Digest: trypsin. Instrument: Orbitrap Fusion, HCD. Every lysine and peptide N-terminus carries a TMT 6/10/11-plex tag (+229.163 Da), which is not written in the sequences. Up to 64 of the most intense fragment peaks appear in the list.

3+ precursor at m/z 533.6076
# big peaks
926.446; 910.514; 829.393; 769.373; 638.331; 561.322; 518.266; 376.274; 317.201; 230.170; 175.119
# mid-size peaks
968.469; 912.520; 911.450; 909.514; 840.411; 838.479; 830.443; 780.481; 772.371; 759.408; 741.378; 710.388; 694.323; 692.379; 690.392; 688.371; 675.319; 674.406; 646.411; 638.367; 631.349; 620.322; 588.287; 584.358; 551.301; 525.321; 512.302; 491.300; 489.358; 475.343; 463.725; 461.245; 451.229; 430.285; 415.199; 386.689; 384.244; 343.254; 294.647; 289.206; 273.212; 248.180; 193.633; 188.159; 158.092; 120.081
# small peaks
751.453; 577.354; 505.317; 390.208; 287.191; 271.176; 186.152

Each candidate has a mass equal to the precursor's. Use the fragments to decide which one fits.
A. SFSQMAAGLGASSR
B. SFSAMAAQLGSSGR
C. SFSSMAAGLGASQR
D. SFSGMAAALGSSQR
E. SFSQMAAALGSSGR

The answer is C. Looking at matched b and y ions, we get 3 for A, 3 for B, 15 for C, 4 for D and 3 for E.

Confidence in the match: 99%
Marked peaks:
120.08: imm. F
158.09: y1-NH3+
175.12: y1+
230.17: whole tag
289.21: a1+
317.20: b1+
390.21: y3+
461.25: y4+
518.27: y5+
551.30: b3+
620.32: b4-H2O+
631.35: y6+
638.33: b4+
688.37: y7+
741.38: a5+
759.41: y8+
769.37: b5+
830.44: y9+
840.41: b6+
911.45: b7+
968.47: b8+